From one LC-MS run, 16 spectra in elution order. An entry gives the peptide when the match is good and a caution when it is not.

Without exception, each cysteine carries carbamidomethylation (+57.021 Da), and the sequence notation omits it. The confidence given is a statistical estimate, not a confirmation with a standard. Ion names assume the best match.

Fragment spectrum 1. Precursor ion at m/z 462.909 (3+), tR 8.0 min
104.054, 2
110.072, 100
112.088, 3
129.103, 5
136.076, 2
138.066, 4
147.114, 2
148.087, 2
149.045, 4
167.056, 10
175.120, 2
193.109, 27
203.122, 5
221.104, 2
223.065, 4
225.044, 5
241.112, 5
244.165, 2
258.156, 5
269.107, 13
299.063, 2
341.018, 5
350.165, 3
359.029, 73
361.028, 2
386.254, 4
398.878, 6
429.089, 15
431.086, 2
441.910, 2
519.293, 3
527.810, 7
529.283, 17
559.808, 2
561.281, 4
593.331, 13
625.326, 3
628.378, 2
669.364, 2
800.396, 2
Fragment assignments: 147.114 y1 +K, 559.808 y9^2, 625.326 y10^2 +M, 269.107 b2 +HM, 129.103 y1-H2O, 386.254 y3-CH4SO, 561.281 y4-H2O, 628.378 y5-CH4SO, 527.810 y9-CH4SO^2, 593.331 y10-CH4SO^2, 350.165 b3-H2O, 241.112 a2, 104.054 imm M, 110.072 imm H, 112.088 imm R-NH3
Candidates:
  HMVGNRIEM(ox)RK (fairly confident)
Mods: oxidation on M9
Backbone bonds with an ion: 3 of 10

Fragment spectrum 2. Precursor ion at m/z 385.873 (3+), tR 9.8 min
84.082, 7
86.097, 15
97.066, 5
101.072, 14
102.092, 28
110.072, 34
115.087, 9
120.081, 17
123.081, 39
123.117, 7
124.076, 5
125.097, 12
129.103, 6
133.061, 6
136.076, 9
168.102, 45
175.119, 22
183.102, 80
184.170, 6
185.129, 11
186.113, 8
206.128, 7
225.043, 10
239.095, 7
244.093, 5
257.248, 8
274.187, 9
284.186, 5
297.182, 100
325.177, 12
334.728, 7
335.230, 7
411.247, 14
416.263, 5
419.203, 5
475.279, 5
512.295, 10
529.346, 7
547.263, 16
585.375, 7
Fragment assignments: 175.119 y1 +R, 274.187 y2 +V, 411.247 y3 +H, 206.128 y3^2, 512.295 y4 +T, 547.263 b5, 101.072 a2, 419.203 int. FRD, 110.072 imm H, 120.081 imm F
Candidates:
  GAFRDPTHVR (confident)
Mods: none
Backbone bonds with an ion: 5 of 9

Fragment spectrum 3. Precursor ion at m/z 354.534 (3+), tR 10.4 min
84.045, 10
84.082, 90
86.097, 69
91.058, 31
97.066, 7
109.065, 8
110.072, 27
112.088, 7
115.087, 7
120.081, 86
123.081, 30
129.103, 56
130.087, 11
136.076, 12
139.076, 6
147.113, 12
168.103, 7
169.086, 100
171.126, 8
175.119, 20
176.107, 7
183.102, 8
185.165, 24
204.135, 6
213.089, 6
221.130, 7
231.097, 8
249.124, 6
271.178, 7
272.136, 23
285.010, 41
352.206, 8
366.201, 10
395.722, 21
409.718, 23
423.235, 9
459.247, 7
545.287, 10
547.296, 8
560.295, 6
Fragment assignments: 147.113 y1 +K, 272.136 y4^2 +CVH, 129.103 b2^2 +KK, 130.087 y1-NH3, 84.082 imm K-NH3, 110.072 imm H, 136.076 imm Y
Candidates:
  KKVYCVHK (leaning)

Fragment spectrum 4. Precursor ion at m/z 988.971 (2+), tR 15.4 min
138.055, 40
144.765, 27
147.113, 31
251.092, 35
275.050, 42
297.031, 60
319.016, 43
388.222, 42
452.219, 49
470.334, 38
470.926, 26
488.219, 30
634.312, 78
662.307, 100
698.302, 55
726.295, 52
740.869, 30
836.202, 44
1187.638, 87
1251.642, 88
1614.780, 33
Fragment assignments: 147.113 y1 +K, 452.219 y4 +M(ox)SA, 1251.642 y12, 726.295 b7, 388.222 y4-CH4SO, 1187.638 y12-CH4SO, 698.302 a7
Candidates:
  AM(ox)GGQQHPVLGNYGVM(ox)SAK (tentative)

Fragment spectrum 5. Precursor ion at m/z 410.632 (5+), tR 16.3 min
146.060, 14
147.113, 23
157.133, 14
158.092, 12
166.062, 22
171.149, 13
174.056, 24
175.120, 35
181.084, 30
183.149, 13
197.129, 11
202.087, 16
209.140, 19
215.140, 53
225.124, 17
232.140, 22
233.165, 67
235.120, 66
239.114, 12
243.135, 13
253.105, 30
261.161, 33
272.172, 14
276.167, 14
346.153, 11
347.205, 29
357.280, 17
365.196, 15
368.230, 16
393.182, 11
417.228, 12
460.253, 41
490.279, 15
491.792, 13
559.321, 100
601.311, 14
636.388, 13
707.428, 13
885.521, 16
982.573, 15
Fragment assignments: 147.113 y1 +K, 885.521 y8, 982.573 y9 +P, 491.792 y9^2, 243.135 b2 +LE, 225.124 b2-H2O, 215.140 a2
Candidates:
  LEPHVVGPHTPDLARPVSK (tentative)

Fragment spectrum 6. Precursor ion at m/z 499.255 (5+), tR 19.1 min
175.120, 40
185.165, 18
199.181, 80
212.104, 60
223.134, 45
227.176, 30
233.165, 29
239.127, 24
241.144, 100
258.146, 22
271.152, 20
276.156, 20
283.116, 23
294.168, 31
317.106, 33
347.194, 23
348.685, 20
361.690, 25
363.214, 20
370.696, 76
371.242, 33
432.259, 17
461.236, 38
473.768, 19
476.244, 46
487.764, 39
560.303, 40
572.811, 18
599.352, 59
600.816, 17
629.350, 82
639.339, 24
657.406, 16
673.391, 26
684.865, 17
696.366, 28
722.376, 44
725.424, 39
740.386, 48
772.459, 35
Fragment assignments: 276.156 y2 +EK, 347.194 y3 +A, 461.236 y4 +N, 560.303 y5 +V, 673.391 y6 +I, 772.459 y7 +V, 294.168 b2 +HR, 639.339 b5 +PTF, 740.386 b6 +T, 370.696 b6^2, 476.244 b8^2 +PN, 258.146 y2-H2O, 722.376 b6-H2O, 361.690 b6-H2O^2
Candidates:
  HRPTFTPNVDM(ox)GDHVVIVNAEK (fairly confident)
Mods: oxidation on M11
Backbone bonds with an ion: 10 of 21

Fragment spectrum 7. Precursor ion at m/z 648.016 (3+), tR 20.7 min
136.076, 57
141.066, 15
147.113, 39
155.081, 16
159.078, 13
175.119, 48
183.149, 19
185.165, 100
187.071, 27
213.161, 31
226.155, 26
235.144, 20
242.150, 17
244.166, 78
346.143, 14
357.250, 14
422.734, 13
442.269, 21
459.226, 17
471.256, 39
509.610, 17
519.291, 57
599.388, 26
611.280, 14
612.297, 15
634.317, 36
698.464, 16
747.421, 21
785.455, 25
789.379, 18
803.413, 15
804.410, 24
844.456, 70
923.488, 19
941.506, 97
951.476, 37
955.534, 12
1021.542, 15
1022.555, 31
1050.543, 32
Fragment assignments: 175.119 y1 +R, 519.291 y5, 634.317 y6 +D, 844.456 y8 +PL, 422.734 y8^2, 941.506 y9 +P, 471.256 y9^2, 213.161 b2 +LV, 185.165 a2, 159.078 int. DA-CO, 187.071 int. DA, 226.155 int. KP, 346.143 int. PTM(ox), 459.226 int. PTM(ox)L
Candidates:
  LVSDKPTM(ox)LPPLDAATTR (fairly confident)
Mods: oxidation on M8
Backbone bonds with an ion: 6 of 17

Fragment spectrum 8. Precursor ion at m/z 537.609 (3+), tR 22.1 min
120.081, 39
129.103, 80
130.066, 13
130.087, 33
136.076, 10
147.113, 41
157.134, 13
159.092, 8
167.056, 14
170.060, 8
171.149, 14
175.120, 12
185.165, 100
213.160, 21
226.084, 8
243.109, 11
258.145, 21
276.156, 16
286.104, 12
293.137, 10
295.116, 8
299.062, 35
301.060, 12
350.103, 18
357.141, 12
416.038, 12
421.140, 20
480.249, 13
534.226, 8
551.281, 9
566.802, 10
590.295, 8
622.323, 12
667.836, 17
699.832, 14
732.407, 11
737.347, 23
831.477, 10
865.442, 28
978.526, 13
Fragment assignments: 147.113 y1 +K, 276.156 y2 +E, 480.249 y4 +GF, 551.281 y5 +A, 622.323 y6 +A, 737.347 y7 +D, 865.442 y8 +K, 978.526 y9 +I, 699.832 y13^2, 213.160 b2 +VL, 129.103 y1-H2O, 130.087 y1-NH3, 258.145 y2-H2O, 130.066 y2-NH3^2, 590.295 y11-NH3^2, 667.836 y13-CH4SO^2, 185.165 a2, 350.103 int. SDM(ox), 421.140 int. SDM(ox)A, 120.081 imm F
Candidates:
  VLSDM(ox)AIKDAAGFEK (confident)
Mods: oxidation on M5
Backbone bonds with an ion: 9 of 14

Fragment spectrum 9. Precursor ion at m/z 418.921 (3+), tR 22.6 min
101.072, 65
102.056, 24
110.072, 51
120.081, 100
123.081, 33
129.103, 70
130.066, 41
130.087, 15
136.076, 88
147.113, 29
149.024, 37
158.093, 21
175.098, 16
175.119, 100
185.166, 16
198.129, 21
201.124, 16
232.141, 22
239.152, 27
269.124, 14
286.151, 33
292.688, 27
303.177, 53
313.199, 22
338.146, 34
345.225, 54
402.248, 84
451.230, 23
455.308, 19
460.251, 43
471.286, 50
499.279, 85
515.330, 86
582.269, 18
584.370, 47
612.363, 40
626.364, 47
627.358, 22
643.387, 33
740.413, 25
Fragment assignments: 175.119 y1 +R, 303.177 y2 +Q, 402.248 y3 +V, 515.330 y4 +L, 643.387 y5 +Q, 313.199 b3 +VRG, 499.279 b4 +W, 612.363 b5 +I, 740.413 b6 +Q, 158.093 y1-NH3, 286.151 y2-NH3, 626.364 y5-NH3, 239.152 b2-NH3, 471.286 a4, 584.370 a5, 101.072 imm Q
Candidates:
  VRGWIQLVQR (confident)
Mods: none
Backbone bonds with an ion: 7 of 9

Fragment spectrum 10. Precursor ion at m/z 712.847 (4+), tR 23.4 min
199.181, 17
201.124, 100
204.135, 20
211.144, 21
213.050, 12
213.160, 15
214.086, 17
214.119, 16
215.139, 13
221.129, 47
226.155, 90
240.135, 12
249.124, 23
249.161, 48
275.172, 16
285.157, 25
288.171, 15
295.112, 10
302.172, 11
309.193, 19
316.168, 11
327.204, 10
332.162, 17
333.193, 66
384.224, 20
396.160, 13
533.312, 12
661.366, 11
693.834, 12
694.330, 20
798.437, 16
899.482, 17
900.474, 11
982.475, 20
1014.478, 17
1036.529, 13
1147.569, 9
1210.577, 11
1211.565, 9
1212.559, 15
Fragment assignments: 333.193 y2 +WK, 533.312 y4 +SI, 661.366 y5 +Q, 798.437 y6 +H, 899.482 y7 +T, 1036.529 y8 +H, 1014.478 y18^2, 201.124 b2 +TV, 302.172 b3 +T, 316.168 y2-NH3, 982.475 y18-CH4SO^2, 900.474 b8-H2O, 396.160 int. TFM(ox)
Candidates:
  TVTFM(ox)PKPIFGDNGSGM(ox)HTHQSIWK (fairly confident)
Mods: oxidation on M5 and oxidation on M17
Backbone bonds with an ion: 9 of 24

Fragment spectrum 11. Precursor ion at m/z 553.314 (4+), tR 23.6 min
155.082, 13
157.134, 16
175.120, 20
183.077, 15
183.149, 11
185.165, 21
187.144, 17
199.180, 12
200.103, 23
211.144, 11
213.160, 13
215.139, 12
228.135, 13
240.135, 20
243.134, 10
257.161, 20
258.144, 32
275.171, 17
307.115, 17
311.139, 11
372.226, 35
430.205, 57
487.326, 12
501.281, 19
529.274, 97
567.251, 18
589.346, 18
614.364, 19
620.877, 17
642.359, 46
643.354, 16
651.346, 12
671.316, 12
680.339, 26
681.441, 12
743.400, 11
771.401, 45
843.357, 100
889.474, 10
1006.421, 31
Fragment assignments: 275.171 y2 +QK, 487.326 y4 +LV, 620.877 y11^2, 430.205 b4, 529.274 b5 +V, 642.359 b6 +L, 771.401 b7 +E, 257.161 y2-H2O, 258.144 y2-NH3, 501.281 a5, 614.364 a6
Candidates:
  SRGEVLEAQAQADRLVLVQK (fairly confident)
Mods: none
Backbone bonds with an ion: 7 of 19

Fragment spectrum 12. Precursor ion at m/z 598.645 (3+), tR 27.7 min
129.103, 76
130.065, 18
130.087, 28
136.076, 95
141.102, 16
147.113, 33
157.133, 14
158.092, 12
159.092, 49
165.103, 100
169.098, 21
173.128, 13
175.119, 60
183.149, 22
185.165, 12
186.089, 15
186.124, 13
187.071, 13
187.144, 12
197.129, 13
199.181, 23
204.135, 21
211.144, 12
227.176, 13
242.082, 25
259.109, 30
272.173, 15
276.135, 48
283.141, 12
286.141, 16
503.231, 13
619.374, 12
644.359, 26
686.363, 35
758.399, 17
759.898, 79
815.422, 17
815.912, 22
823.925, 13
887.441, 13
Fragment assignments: 175.119 y1 +R, 644.359 y5, 758.399 y6 +N, 887.441 y7 +E, 686.363 y12^2, 759.898 y13^2 +F, 823.925 y14^2 +Q, 276.135 b2 +FQ, 158.092 y1-NH3, 815.422 y14-NH3^2, 259.109 b2-NH3
Candidates:
  FQFGTGRLENPMQIR (confident)
Mods: none
Backbone bonds with an ion: 7 of 14

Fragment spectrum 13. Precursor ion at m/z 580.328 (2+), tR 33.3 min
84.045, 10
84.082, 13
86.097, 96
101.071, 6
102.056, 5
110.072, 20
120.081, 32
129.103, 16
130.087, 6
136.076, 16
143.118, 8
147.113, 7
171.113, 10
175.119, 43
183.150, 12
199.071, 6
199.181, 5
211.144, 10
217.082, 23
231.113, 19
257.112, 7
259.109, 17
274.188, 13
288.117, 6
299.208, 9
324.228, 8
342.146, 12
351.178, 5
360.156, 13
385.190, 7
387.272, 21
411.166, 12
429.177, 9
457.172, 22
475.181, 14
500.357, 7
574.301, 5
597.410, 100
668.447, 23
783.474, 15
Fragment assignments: 175.119 y1 +R, 274.188 y2 +V, 387.272 y3 +L, 500.357 y4 +I, 597.410 y5 +P, 299.208 y5^2, 668.447 y6 +A, 783.474 y7 +D, 259.109 b2-NH3, 360.156 b3-NH3, 475.181 b4-NH3, 101.071 a1, 183.150 int. PI-CO, 199.071 int. TD-H2O, 211.144 int. PI, 217.082 int. TD, 288.117 int. TDA, 324.228 int. PIL, 84.045 imm Q-NH3, 86.097 imm L/I, 120.081 imm F
Candidates:
  QFTDAPILVR (confident)
Mods: none
Backbone bonds with an ion: 7 of 9

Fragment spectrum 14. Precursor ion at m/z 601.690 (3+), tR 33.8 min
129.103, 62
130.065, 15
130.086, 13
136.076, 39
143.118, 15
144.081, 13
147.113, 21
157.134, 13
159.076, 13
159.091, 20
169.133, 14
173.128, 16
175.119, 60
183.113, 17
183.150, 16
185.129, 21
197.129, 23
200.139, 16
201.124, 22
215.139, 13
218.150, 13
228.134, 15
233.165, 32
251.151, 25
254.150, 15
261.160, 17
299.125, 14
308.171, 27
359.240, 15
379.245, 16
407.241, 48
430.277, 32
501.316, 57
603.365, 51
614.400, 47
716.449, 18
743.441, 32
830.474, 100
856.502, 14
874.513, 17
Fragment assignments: 175.119 y1 +R, 359.240 y3 +LA, 430.277 y4 +A, 501.316 y5 +A, 614.400 y6 +I, 743.441 y7 +E, 830.474 y8 +S, 251.151 b2 +IH, 308.171 b3 +G, 407.241 b4 +V, 603.365 b6 +PV, 716.449 b7 +I, 874.513 b9 +GT, 856.502 b9-H2O, 379.245 a4, 157.134 int. IA-CO, 159.076 int. GT, 169.133 int. VP-CO, 173.128 int. TV-CO, 183.113 int. TV-H2O, 185.129 int. IA, 197.129 int. VP, 201.124 int. TV, 254.150 int. GVP
Candidates:
  IHGVPVIGTVSEIAALAR (confident)
Mods: none
Backbone bonds with an ion: 13 of 17

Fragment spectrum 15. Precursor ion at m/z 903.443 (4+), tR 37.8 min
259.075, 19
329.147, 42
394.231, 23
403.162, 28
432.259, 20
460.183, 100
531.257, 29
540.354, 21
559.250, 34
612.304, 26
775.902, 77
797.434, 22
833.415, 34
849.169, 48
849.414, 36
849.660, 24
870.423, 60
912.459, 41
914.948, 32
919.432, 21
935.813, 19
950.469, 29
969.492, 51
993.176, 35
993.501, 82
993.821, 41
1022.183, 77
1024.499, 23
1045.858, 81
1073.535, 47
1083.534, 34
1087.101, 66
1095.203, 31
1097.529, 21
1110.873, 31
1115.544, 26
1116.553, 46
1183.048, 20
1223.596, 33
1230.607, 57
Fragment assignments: 394.231 y7^2, 775.902 y14^2, 833.415 y15^2 +D, 914.948 y16^2 +Y, 950.469 y17^2 +A, 1097.529 y19^2 +FF, 935.813 y25^3, 969.492 y26^3 +T, 993.176 y27^3 +A, 1022.183 y28^3 +S, 1045.858 y29^3 +A, 329.147 b3 +AEQ, 1115.544 y10-NH3
Candidates:
  AEQM(ox)ASATAGLRDVFFAYDSFAISEEGRQALSR (fairly confident)
Mods: oxidation on M4
Backbone bonds with an ion: 12 of 32

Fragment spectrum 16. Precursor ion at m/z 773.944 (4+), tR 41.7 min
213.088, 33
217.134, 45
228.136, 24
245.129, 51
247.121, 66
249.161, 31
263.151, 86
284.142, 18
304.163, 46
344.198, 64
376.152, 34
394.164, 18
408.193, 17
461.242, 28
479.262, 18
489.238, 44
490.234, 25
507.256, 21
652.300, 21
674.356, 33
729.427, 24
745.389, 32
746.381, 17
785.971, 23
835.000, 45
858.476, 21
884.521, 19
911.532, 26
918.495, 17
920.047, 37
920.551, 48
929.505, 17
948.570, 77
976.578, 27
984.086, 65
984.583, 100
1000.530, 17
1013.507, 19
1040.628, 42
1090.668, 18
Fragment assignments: 835.000 y14^2, 920.047 y16^2 +GI, 948.570 y17^2 +G, 984.086 y18^2 +A, 1040.628 y19^2 +I, 394.164 b3 +ETY, 507.256 b4 +I, 1013.507 b8, 911.532 y16-NH3^2, 213.088 b2-H2O, 376.152 b3-H2O, 489.238 b4-H2O, 652.300 b5-H2O, 228.136 int. GGI, 344.198 int. PFV, 408.193 int. YPF, 920.551 y16^2 iso1, 984.583 y18^2 iso1
Candidates:
  ETYIYPFVIAGGIVILEAWVLTRRANK (tentative)

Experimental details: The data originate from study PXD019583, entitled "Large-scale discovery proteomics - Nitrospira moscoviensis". This one is from Nitrospira moscoviensis. Sample details: strain: M-1; genome: NZ_CP011801.1; material: cells; medium: NOB mineral salts medium with nitrite; setting: membrane bioreactor, steady state; extract: membrane protein fraction (DDM solubilised). The proteins were cleaved with trypsin. Measurements were performed with Q Exactive as the instrument.